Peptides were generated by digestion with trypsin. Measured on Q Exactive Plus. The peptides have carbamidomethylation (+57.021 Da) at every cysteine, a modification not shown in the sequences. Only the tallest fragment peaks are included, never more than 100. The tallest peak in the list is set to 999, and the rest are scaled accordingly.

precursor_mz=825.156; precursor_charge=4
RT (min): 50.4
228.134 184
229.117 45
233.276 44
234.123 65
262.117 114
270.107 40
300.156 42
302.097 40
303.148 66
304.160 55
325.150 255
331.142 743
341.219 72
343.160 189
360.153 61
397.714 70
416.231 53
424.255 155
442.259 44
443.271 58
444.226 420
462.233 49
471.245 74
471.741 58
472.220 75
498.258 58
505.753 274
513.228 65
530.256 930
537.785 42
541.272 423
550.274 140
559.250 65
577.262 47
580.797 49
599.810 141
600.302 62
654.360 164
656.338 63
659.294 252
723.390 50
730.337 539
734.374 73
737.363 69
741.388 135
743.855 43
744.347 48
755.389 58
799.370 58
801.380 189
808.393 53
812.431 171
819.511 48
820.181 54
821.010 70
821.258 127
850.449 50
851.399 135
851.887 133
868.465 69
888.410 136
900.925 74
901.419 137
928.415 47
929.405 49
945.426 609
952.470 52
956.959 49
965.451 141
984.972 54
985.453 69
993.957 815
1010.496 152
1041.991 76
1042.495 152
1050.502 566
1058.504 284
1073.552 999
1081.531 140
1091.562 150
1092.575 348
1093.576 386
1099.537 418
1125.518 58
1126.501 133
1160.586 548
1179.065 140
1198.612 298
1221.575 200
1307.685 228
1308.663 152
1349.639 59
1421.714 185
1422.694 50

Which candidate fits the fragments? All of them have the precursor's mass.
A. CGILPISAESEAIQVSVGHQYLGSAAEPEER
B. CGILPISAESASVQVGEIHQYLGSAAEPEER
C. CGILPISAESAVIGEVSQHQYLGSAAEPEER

C
Matched b and y fragment ions: 18 for A, 19 for B and 25 for C.

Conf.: 0.99
Explained peaks: 530.256 -> y4 | 993.957 -> y18 2+ | 331.142 -> b3 | 945.426 -> y9 | 1050.502 -> y19 2+ | 730.337 -> y6 | 541.272 -> b5 | 444.226 -> b4 | 1099.537 -> b11 | 1198.612 -> b12 | 1058.504 -> y10 | 659.294 -> y5 | 1221.575 -> y11 | 801.380 -> y7 | 812.431 -> b8 | 654.360 -> b6 | 1010.496 -> b10-H2O | 1042.495 -> y19-NH3 2+ isotope | 965.451 -> y17 2+ | 1179.065 -> y22 2+ | 1081.531 -> b11-H2O | 901.419 -> y16 2+ isotope | 888.410 -> y8 | 851.399 -> y15 2+ | 741.388 -> b7 | 1041.991 -> y19-NH3 2+ | 900.925 -> y16 2+ | 341.219 -> internal AVIG | 985.453 -> y18-NH3 2+ | 303.148 -> a3 | 513.228 -> y4-NH3 | 1349.639 -> y12 | 498.258 -> internal PISAE | 799.370 -> y14-NH3 2+ | 304.160 -> y2 | 984.972 -> y18-H2O 2+ | 416.231 -> a4 | 723.390 -> b7-H2O | 462.233 -> internal QYLG | 928.415 -> y9-NH3 | 229.117 -> internal EV | 743.855 -> y13 2+ | 300.156 -> internal IGE